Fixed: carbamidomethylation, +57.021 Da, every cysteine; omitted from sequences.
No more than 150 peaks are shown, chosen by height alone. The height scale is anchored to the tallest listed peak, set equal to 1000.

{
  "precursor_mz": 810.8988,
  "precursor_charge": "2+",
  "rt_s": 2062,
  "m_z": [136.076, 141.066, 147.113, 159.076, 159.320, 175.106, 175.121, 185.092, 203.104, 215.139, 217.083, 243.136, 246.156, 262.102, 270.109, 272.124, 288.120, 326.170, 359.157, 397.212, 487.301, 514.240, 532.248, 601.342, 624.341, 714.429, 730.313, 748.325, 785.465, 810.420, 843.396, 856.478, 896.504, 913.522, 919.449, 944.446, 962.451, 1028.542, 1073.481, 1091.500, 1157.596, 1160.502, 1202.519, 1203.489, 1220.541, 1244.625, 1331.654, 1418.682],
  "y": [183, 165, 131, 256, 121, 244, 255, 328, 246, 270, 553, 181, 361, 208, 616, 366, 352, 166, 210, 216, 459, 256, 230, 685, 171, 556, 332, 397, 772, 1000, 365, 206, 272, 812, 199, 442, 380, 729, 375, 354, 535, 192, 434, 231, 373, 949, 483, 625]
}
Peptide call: TTSSSEDQALNQIAR
Reliability: 0.99
Matched intensity: 53%; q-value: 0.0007; Order taken from the database: Q12-I13
Fragment annotation:
- y11, 1244.625
- y8, 913.522
- y7, 785.465
- y9, 1028.542
- y5, 601.342
- y13, 1418.682
- y6, 714.429
- internal-SE, 217.083
- y10, 1157.596
- y12, 1331.654
- y4, 487.301
- b3-18, 272.124
- y2, 246.156
- b2-18, 185.092
- y8-17, 896.504
- y1, 175.121
- b2, 203.104
- a2, 175.106
- b4-18, 359.157
- internal-SSS, 262.102

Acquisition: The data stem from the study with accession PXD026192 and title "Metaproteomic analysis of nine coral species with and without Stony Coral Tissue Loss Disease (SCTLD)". Sample conditions: organism: Colpophyllia natans; material: coral nubbin (tissue with skeleton). enzyme=trypsin. Analysis was carried out on Orbitrap Fusion Lumos.